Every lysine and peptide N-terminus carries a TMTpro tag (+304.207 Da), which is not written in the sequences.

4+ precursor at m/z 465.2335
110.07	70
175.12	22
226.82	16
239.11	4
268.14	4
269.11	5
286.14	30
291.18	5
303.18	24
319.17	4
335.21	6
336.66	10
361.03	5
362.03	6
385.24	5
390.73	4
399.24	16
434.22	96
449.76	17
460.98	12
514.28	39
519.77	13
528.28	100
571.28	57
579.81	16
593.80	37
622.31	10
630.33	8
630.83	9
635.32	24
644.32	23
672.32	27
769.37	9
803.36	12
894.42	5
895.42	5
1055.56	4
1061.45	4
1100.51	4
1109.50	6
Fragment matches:
imm(H): 110.07
y1: 175.12
int TH: 239.11
int HM: 269.11
y4(2+): 286.14
b2-NH3(2+): 291.18
y2: 303.18
b3(2+): 335.21
y5(2+): 336.66
b4-NH3(2+): 390.73
b4(2+): 399.24
y3: 434.22
precursor-NH3(4+): 460.98
b6-NH3(2+): 519.77
b6(2+): 528.28
y4: 571.28
b7(2+): 593.80
b8-H2O(2+): 635.32
b8(2+): 644.32
y5: 672.32
b10-H2O(2+): 769.37
y6: 803.36
b6: 1055.56
y8: 1061.45
Matches:
- RHAQEEMTHMQR, firm, 99%
Precursor error: -0.5 ppm; Matched intensity: 80%; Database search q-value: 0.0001; Precursor neutral mass: 1856.905 Da; Residues the ladder does not order: R1-A3

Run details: Protein cleavage by trypsin. Instrument = Orbitrap Fusion Lumos.